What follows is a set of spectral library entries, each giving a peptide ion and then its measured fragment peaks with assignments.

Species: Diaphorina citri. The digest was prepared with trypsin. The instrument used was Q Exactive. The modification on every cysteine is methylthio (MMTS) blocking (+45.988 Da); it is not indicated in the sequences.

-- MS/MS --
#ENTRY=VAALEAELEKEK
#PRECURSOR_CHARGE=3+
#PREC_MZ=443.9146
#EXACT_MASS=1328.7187
102.055:0.29 [imm. E]
110.071:0.31
115.087:0.26
120.081:0.23
129.102:0.93 [y1-H2O]
130.086:0.26 [y1-NH3]
143.118:1.00 [a2]
145.097:0.88
147.113:0.44 [y1]
157.133:0.91
171.112:0.74 [b2]
171.149:0.23
173.092:0.44
173.129:0.65
175.118:0.38
185.128:0.43
185.165:0.31
197.128:0.26
201.123:0.33
215.138:0.42
225.098:0.41
240.135:0.16
243.134:0.36
314.173:0.18
343.708:0.25
387.223:0.81 [y3-NH3]
404.246:0.19 [y3]
472.325:0.21
479.247:0.34 [y8-H2O++]
515.277:0.18 [y4-H2O]
545.297:0.16
601.356:0.20
646.374:0.20 [y5]
685.433:0.48
686.424:0.34
714.439:0.18
772.463:0.36
779.406:0.22
846.449:0.36 [y7]
975.500:0.44 [y8]
Conf.: very strong

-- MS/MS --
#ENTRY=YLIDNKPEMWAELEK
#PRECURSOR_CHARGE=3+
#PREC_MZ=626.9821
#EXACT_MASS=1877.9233
130.086:0.06 [y1-NH3]
136.076:1.00 [imm. Y]
147.112:0.08 [y1]
152.540:0.03
159.091:0.10 [imm. W]
169.095:0.04
169.133:0.04
175.119:0.06
197.126:0.03
201.123:0.04 [ID-CO internal]
209.092:0.06 [PE-H2O internal]
211.144:0.03
215.139:0.04
226.119:0.19
227.102:0.07 [PE internal]
229.118:0.08 [ID internal]
243.145:0.08 [NK internal]
244.165:0.08
249.159:0.80 [a2]
258.144:0.07 [y2-H2O]
272.170:0.04
276.156:0.09 [y2]
277.155:0.16 [b2]
323.134:0.13
341.146:0.06
358.177:0.04
369.226:0.05
389.237:0.05 [y3]
500.272:0.05 [y4-H2O]
589.319:0.09 [y5]
630.825:0.06 [y10++]
731.411:0.05
744.297:0.06 [PEMWAE internal]
745.321:0.06
775.398:0.08 [y6]
801.888:0.10 [y13++]
802.400:0.16 [b13++]
906.432:0.06 [y7]
1132.537:0.48 [y9]
1548.962:0.06
Conf.: very strong

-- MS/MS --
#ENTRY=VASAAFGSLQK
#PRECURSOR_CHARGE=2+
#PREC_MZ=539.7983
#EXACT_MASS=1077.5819
86.096:0.31 [imm. L/I]
92.016:0.24
93.035:0.18
96.886:0.20
120.080:0.37 [imm. F]
128.179:0.16
129.102:0.26 [y1-H2O]
134.906:0.21
143.118:1.00 [a2]
146.868:0.20
159.077:0.22 [AS internal]
171.112:0.89 [b2]
212.651:0.17
230.113:0.27 [ASA internal]
240.133:0.25 [b3-H2O]
252.755:0.19
258.145:0.30 [b3]
532.306:0.32 [y5]
679.370:0.40 [y6]
750.412:0.54 [y7]
868.367:0.22
908.482:0.63 [y9]
945.473:0.20
979.512:0.41 [y10]
1059.503:0.22
Conf.: very strong

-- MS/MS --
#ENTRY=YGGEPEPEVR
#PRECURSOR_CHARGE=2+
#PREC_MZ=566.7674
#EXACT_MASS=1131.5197
84.081:0.20
86.097:0.33
102.055:0.11 [imm. E]
110.071:0.15
115.050:0.09 [GG internal]
129.102:0.28
130.086:0.09
136.075:0.80 [imm. Y]
147.113:0.07
175.119:0.10 [y1]
187.071:0.11 [GE internal]
193.096:0.09 [a2]
221.091:0.29 [b2]
225.634:0.05
227.102:0.11 [EP internal]
244.093:0.18 [GGE internal]
274.186:0.19 [y2]
278.114:0.36 [b3]
301.326:0.07
330.615:0.05
347.174:0.06
363.692:0.09 [y6++]
379.159:0.14 [a4]
407.155:0.10 [b4]
498.558:0.06
500.280:0.42 [y4]
605.372:0.05
618.889:0.05
629.330:0.08 [y5]
726.377:1.00 [y6]
790.800:0.06
969.459:0.16 [y9]
1115.744:0.07
Conf.: very strong